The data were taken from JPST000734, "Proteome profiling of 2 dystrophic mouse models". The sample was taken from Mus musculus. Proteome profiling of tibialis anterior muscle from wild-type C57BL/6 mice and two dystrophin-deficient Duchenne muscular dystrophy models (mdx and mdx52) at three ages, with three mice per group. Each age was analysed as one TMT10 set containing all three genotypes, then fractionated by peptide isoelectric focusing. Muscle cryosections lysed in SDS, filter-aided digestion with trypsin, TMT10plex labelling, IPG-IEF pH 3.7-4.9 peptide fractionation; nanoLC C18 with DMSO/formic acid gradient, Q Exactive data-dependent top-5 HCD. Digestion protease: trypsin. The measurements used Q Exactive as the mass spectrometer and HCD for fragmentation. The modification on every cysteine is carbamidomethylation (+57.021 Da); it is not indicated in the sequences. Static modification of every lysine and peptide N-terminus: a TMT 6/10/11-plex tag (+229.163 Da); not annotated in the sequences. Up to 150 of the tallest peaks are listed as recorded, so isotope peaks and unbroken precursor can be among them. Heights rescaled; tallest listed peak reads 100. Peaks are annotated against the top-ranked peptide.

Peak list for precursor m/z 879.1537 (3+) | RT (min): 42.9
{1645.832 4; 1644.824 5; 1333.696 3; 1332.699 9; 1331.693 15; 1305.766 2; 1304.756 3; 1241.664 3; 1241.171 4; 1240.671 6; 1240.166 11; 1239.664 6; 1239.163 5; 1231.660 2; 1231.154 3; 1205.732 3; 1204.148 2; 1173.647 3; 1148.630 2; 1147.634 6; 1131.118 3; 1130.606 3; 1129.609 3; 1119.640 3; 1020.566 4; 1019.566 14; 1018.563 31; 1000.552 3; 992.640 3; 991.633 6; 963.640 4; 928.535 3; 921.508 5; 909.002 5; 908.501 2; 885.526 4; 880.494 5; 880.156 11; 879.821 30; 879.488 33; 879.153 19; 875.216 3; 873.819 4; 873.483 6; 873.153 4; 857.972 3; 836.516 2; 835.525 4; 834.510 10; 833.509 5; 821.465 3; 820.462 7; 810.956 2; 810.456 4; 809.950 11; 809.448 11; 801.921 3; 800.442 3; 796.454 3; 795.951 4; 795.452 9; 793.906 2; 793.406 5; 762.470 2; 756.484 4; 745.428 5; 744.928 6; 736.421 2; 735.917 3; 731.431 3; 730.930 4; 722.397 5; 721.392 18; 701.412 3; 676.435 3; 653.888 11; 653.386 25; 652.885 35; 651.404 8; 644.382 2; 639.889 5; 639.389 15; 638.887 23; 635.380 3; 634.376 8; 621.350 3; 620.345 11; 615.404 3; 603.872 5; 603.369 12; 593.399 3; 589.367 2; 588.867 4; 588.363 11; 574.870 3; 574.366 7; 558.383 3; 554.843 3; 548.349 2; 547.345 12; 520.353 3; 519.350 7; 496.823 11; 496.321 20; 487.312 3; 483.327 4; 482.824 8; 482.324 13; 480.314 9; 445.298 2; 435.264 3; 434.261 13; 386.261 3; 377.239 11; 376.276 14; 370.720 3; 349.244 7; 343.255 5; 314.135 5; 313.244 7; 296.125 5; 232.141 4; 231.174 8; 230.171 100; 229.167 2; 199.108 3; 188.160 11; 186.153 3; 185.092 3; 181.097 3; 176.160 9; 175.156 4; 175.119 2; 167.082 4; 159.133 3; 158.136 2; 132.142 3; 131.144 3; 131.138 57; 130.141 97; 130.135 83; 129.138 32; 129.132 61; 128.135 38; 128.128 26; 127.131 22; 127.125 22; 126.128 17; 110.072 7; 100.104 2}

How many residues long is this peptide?
Peptide length = 18 residues.

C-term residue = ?
Aspartate, written D.

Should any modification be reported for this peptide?
No modifications to list.

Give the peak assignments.
126.128,reporter
127.125,reporter
127.131,reporter
128.128,reporter
128.135,reporter
129.132,reporter
129.138,reporter
130.135,reporter
130.141,reporter
131.138,reporter
131.144,reporter
132.142,reporter 13C
230.171,cleaved tag
231.174,cleaved tag 13C
296.125,int PSE-H2O
314.135,int PSE
349.244,a1
377.239,b1
434.261,b2
435.264,b2 13C
487.312,b5-H2O++
496.321,b5++
496.823,b5++ 13C
519.350,a3
520.353,a3 13C
547.345,b3
548.349,b3 13C
558.383,int LSK
588.363,b7++
588.867,b7++ 13C
589.367,b7++ 13C2
615.404,int GLSK
620.345,y3
621.350,y3 13C
634.376,b4
635.380,b4 13C
652.885,b8++
653.386,b8++ 13C
653.888,b8++ 13C2
701.412,b9++
721.392,y4
722.397,y4 13C
735.917,b10-H2O++
736.421,b10-H2O++ 13C
744.928,b10++
745.428,b10++ 13C
756.484,int PTVTK
800.442,b11-H2O++
809.448,b11++
809.950,b11++ 13C
810.456,b11++ 13C2
810.956,b11++ 13C3
820.462,y5
821.465,y5 13C
857.972,b12++
873.153,precursor-H2O+++
873.483,precursor-H2O+++ 13C
873.819,precursor-H2O+++ 13C2
879.153,precursor+++
879.488,precursor+++ 13C
879.821,precursor+++ 13C2
880.156,precursor+++ 13C3
885.526,int PTVTKE
908.501,b13++
909.002,b13++ 13C
921.508,y6
963.640,a5
991.633,b5
992.640,b5 13C
1000.552,y7-H2O
1018.563,y7
1019.566,y7 13C
1020.566,y7 13C2
1304.756,b8
1305.766,b8 13C
1331.693,y10
1332.699,y10 13C
1333.696,y10 13C2
1644.824,y13
1645.832,y13 13C

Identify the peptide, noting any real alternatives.
FGLSKPSEPSEPTVTKED [confident, 99%]

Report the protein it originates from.
Titin (Ttn, A2ASS6), residues 32989 to 33006.

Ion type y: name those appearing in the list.
y3, y4, y5, y6, y7, y10 and y13.

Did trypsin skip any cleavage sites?
1, C-terminal to K16.